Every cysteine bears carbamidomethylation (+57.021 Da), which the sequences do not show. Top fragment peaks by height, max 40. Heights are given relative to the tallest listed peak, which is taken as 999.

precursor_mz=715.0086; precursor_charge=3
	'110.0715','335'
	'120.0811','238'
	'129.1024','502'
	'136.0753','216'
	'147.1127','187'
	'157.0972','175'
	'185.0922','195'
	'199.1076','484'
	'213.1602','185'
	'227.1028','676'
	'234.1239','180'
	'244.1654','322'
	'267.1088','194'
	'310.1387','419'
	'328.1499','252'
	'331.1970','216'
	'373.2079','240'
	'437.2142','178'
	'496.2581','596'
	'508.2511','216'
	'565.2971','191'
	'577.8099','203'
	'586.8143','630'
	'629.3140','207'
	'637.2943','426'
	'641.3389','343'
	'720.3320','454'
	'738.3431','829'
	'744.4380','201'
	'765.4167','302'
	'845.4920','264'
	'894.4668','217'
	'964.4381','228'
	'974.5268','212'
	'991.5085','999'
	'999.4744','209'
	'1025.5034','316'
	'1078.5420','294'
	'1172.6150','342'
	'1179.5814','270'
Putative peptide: HEGLAETPETSPESLSFSPK 0.99
Modified residues: none
Monoisotopic mass: 2142.0117 Da
Matched intensity: 70%
Cleavages seen: 13 of 19
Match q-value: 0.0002
Protein match: Ankyrin-2 (Ank2, Q8C8R3)
Protein's organism: Mus musculus
Stretches of unproven order: H1-E2, G3-L4, P8-E9, P12-E13, S14-L15, S16-F17
Interpreted peaks: 110.0715 is imm(H); 120.0811 is imm(F); 129.1024 is y1-H2O; 147.1127 is y1; 157.0972 is y3-H2O++; 185.0922 is int SP; 199.1076 is int TP; 227.1028 is int PE; 244.1654 is y2; 267.1088 is b2; 310.1387 is int ETP-H2O; 328.1499 is int ETP; 331.1970 is y3; 437.2142 is b4; 496.2581 is y9++; 508.2511 is b5; 565.2971 is y5; 637.2943 is b6; 720.3320 is b7-H2O; 738.3431 is b7; 765.4167 is y7; 964.4381 is b9; 991.5085 is y9; 1078.5420 is y10; 1179.5814 is y11

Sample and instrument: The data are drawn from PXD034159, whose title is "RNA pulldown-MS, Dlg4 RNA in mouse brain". The sample was obtained from Mus musculus. The study aims to find brain RNA-binding proteins that prefer m6A-modified RNA. Biotinylated RNA baits from a known m6A site in the Dlg4 (PSD-95) mRNA 3'-UTR, carrying m6A or unmodified A, were used for pulldowns from mouse brain lysate. Enrichment was compared against the A-RNA and no-RNA pulldowns. enzyme=trypsin. Spectra were acquired on Q Exactive HF.